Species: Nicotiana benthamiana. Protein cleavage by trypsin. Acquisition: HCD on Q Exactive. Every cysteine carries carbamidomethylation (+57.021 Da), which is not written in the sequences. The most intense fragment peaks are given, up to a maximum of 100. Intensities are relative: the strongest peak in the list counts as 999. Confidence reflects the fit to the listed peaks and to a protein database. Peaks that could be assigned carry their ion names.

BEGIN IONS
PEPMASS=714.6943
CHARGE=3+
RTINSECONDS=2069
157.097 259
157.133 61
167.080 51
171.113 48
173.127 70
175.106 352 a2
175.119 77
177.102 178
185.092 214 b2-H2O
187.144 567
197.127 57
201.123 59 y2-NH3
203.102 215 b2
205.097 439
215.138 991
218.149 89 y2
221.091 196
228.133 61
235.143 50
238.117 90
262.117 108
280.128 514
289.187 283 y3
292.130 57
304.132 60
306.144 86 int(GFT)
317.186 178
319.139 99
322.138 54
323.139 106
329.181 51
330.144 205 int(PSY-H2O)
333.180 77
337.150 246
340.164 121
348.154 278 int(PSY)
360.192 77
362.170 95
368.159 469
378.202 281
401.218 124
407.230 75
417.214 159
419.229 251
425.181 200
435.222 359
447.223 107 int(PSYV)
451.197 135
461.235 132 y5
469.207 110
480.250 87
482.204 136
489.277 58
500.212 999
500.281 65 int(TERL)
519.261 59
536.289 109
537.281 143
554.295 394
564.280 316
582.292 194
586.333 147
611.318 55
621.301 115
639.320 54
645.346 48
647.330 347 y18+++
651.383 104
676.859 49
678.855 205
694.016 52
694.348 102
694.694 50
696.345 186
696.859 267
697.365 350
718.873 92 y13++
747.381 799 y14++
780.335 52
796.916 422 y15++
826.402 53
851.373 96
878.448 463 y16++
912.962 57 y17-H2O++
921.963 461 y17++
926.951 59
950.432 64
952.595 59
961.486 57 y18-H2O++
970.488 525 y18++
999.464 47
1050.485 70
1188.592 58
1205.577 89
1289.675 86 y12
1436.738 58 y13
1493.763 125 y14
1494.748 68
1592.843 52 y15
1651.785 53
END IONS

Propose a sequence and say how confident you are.
TTPSYVGFTDTERLIGDAAK
How sure: 0.99